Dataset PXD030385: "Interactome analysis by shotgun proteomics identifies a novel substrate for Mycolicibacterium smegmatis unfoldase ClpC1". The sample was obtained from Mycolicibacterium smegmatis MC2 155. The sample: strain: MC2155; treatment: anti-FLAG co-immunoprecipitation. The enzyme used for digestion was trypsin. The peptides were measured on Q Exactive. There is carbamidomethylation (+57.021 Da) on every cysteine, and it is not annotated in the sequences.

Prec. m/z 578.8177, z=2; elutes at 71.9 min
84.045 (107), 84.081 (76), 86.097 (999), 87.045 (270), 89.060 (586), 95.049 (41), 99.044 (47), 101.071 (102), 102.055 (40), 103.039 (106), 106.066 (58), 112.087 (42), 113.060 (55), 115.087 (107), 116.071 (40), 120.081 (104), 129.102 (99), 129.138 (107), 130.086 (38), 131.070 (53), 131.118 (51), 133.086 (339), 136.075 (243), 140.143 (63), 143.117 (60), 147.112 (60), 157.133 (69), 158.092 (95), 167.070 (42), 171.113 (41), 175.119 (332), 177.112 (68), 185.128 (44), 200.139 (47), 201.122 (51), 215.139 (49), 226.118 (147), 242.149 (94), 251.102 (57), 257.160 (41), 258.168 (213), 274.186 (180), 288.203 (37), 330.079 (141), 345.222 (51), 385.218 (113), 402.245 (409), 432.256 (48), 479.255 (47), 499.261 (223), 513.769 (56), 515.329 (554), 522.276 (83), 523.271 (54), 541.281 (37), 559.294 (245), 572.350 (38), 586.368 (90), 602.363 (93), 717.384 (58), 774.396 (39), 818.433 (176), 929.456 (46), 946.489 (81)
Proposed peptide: IPQTDAVSVAR (confident, 98%)
Modifications: none
Calculated monoisotopic mass: 1155.6248 Da
Cleavages seen: 8 of 10
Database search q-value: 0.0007
Protein: amidase (MSMEG_3970, A0QZC2)
Residues: 101-111
Observed mass: 1155.621 Da
Order not fixed by the main ion series: A6-V7, V9-A10
Matched peaks: 84.045 is imm. Q-NH3; 86.097 is imm. L/I; 101.071 is imm. Q; 112.087 is imm. R-NH3; 158.092 is y1-NH3; 175.119 is y1; 257.160 is y5-H2O++; 345.222 is y3; 432.256 is y4; 513.769 is y10-NH3++; 522.276 is y10++; 602.363 is y6; 717.384 is y7; 818.433 is y8; 929.456 is y9-NH3; 946.489 is y9